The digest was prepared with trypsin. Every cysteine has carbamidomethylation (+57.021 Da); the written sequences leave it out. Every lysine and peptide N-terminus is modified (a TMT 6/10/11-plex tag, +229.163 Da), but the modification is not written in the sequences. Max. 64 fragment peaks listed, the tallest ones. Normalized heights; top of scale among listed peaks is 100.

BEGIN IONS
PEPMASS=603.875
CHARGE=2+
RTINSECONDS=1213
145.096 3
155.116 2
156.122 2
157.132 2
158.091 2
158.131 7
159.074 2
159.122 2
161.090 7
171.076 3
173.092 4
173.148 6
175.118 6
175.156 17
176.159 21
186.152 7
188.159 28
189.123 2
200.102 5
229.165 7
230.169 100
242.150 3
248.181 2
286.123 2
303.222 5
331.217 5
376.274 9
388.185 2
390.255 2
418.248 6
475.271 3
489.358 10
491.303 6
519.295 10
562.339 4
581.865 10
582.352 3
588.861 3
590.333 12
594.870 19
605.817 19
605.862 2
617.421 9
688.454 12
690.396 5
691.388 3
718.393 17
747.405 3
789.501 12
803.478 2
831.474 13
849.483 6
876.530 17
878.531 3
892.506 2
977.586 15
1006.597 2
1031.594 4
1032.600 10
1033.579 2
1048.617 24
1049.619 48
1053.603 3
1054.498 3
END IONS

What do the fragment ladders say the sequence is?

Precursor neutral mass is 1205.735 Da (m/z 603.875, charge state 2+).

Here is the y series, read from the C-terminus and starting from water plus a proton (19.018):
y1 376.274: +357.256 = K(+229.16)
y2 489.358: +113.084 = L/I
y3 617.421: +128.063 = Q
y4 688.454: +71.033 = A
y5 789.501: +101.047 = T
y6 876.530: +87.029 = S
The whole peptide (MH+) lies 330.21 above the last y ion, matching T with the terminal +229.16

The b ladder begins at 1.007 (a proton) and is read from the N-terminus:
b1 331.217: +330.210 = T with the terminal +229.16
b2 418.248: +87.031 = S
b3 519.295: +101.047 = T
b4 590.333: +71.038 = A
b5 718.393: +128.060 = Q
b6 831.474: +113.081 = L/I
Subtracting water and the last b ion from MH+: 357.26 = K(+229.16)

The peptide TSTAQLK is the match, with a theoretical mass of 1205.739 Da. The masses do not tell L from I, so that choice is not read from the ladders.

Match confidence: 0.99
What each peak is: cleaved tag at 230.169, precursor-H2O^2 at 594.870, y6 at 876.530, b5 at 718.393, b6 at 831.474, y5 at 789.501, y4 at 688.454, b4 at 590.333, y2 at 489.358, b3 at 519.295, y1 at 376.274, y3 at 617.421, b2 at 418.248, a3 at 491.303, b1 at 331.217, a5 at 690.396, a1 at 303.222, a4 at 562.339, a6 at 803.478, a2 at 390.255